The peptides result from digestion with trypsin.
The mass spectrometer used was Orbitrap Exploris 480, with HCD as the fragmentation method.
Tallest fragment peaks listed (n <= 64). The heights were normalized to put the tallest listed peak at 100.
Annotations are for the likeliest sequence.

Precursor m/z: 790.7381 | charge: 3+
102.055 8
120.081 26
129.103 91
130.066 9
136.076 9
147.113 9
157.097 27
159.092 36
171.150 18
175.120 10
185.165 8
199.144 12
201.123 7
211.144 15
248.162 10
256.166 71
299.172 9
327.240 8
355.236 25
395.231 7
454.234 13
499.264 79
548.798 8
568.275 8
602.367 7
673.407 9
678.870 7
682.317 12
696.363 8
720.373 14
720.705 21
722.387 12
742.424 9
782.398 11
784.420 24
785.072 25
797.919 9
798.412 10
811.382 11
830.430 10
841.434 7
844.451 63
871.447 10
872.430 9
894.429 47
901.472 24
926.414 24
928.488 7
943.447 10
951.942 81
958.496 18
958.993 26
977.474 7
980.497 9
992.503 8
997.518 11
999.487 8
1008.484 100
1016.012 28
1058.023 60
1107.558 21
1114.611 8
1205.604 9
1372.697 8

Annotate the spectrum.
[(147.113, "y1"), (248.162, "y2"), (395.231, "y3"), (696.363, "y6"), (811.382, "y7"), (926.414, "y8"), (894.429, "y16++"), (951.942, "y17++"), (1008.484, "y18++"), (1058.023, "y19++"), (1107.558, "y20++"), (157.097, "b2"), (256.166, "b3"), (355.236, "b4"), (999.487, "y18-H2O++"), (129.103, "a2"), (327.240, "a4"), (171.150, "int. VV-CO"), (199.144, "int. VV"), (201.123, "int. TV"), (102.055, "immonium E"), (120.081, "immonium F")]

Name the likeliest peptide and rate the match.
GVVVIDGSTVRDFVN(deam)DETAFTK (prob. 0.98)

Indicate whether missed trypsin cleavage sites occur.
1, located after R11.

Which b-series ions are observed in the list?
b2, b3 and b4.

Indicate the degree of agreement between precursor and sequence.
Calculated m/z 790.7323 implies an error of +7.3 ppm.

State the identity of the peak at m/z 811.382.
The ion y7 accounts for m/z 811.382: the last 7 residues (DETAFTK), charge 1+.